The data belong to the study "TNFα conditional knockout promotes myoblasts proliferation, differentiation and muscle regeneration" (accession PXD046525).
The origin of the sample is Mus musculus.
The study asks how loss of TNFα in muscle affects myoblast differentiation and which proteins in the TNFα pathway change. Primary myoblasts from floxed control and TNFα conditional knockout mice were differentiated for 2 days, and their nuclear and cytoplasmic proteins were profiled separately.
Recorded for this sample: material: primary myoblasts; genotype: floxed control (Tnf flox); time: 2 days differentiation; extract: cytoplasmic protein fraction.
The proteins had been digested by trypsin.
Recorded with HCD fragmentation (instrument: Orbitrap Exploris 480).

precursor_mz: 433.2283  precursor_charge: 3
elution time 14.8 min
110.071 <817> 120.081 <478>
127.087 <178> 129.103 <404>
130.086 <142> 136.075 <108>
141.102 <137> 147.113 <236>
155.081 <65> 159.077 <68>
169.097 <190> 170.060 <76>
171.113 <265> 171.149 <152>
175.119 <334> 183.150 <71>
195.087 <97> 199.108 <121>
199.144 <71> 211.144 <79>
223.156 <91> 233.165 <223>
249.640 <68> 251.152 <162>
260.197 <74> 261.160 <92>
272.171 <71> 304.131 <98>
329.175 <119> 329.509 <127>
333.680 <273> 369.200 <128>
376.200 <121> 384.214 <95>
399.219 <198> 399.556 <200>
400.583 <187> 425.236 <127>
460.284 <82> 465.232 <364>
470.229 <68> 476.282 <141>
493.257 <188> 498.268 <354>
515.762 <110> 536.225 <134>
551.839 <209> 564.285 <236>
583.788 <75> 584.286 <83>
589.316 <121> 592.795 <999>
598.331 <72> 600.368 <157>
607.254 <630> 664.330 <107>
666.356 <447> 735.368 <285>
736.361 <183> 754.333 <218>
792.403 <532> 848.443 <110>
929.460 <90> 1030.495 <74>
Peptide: IGPTHGQMTVTR
Confidence: 99%
Calculated mass: 1296.6609 Da
Intensity explained: 33%
Source protein: Tyrosine-protein kinase JAK1 (Jak1, P52332)
Protein positions: 1091-1102
Organism: Mus musculus
Peptide ends: one end was not made by the enzyme
Ion assignments: Imm-H (110.071), b(2) (171.113), y(1) (175.119), y(8)^2+ (465.232), y(4) (476.282), y(9)^2+ (515.762), y(10)^2+ (564.285), y(11)-18^2+ (583.788), y(11)-17^2+ (584.286), y(5)-18 (589.316), y(11)^2+ (592.795), y(7) (792.403), y(8) (929.460)